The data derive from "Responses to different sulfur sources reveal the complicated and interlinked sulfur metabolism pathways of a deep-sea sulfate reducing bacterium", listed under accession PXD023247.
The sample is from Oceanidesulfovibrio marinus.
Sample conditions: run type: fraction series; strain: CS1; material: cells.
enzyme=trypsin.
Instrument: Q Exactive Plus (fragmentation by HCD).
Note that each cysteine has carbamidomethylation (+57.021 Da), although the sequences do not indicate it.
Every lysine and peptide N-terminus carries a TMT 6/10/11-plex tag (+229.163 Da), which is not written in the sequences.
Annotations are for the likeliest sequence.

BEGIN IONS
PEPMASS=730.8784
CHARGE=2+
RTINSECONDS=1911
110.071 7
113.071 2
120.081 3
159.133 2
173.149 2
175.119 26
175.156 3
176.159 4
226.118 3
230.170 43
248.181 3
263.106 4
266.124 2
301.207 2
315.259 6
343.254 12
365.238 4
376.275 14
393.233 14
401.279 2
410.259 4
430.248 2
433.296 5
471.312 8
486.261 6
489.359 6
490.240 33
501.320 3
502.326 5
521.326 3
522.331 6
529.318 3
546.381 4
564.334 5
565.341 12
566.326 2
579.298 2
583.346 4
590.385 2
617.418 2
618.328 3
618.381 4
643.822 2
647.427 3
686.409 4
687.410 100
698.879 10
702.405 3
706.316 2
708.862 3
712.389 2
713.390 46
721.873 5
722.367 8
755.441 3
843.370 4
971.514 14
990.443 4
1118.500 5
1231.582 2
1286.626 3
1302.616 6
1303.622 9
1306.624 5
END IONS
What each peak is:
m/z 110.071: immonium H
m/z 120.081: immonium F
m/z 175.119: y1
m/z 230.170: tag ion
m/z 315.259: a1
m/z 343.254: b1
m/z 471.312: b2
m/z 486.261: b6++
m/z 490.240: y3
m/z 579.298: b7++
m/z 590.385: a3
m/z 618.381: b3
m/z 643.822: b8++
m/z 706.316: y5
m/z 721.873: precursor-H2O++
m/z 722.367: precursor-NH3++
m/z 755.441: b4
m/z 843.370: y6
m/z 971.514: b6
m/z 990.443: y7
m/z 1118.500: y8
m/z 1286.626: b8
Hits:
* LQFHTDWER	firm, 99%
Modifications: only the fixed ones; Explained intensity: 38%; Cleavages seen: 7 of 8; Measured neutral mass: 1459.742 Da; Order not shown by the fragments: T5-D6